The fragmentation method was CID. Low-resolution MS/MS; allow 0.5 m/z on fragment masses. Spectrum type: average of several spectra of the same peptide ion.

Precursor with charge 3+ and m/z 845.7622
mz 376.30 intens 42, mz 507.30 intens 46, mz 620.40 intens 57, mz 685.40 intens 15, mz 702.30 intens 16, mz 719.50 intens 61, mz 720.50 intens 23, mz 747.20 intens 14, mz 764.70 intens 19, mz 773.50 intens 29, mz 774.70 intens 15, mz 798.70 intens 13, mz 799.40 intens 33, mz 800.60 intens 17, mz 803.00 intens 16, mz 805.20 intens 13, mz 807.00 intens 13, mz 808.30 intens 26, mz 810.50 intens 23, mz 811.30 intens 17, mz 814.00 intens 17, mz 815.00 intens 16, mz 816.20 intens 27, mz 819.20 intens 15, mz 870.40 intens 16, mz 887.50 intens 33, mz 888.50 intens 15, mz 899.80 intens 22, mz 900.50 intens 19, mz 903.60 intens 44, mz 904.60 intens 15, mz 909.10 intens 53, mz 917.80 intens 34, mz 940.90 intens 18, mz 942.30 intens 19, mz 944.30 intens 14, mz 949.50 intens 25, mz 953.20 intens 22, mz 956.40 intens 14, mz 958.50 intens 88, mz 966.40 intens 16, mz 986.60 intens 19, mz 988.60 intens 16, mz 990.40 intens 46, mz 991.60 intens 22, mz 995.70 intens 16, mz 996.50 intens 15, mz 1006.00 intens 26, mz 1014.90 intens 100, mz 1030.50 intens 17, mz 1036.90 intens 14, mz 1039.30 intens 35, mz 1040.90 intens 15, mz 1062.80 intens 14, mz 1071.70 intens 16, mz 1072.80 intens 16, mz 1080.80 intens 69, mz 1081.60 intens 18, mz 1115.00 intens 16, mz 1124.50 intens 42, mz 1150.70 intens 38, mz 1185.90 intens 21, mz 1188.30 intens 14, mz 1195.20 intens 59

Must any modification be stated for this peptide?
No.

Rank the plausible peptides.
1) SNGTVTAANASTLNDGASALVLMSAAK (99%)

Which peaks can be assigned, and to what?
y4 = 376.30, y5 = 507.30, y6 = 620.40, b8-NH3 = 685.40, b8 = 702.30, y7 = 719.50, y7 M+1 = 720.50, b17++ = 773.50, b9-NH3 = 799.40, b9-NH3 M+1 = 800.60, b10-NH3 = 870.40, b10 = 887.50, b10 M+1 = 888.50, y9 = 903.60, y9 M+1 = 904.60, b20++ = 909.10, y19++ = 917.80, b21-H2O++ = 949.50, y20++ = 953.20, b21++ = 958.50, y21++ = 988.60, b22++ = 1014.90, y22++ = 1039.30, b23-H2O++ = 1071.70, b23++ = 1080.80, b24++ = 1124.50, b25-H2O++ = 1150.70, b26++ = 1195.20

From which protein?
Acetyl-CoA acetyltransferase (erg10, Q9UQW6), residues 240 to 266.

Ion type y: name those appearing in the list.
y4, y5, y6, y7, y9, y19, y20, y21 and y22.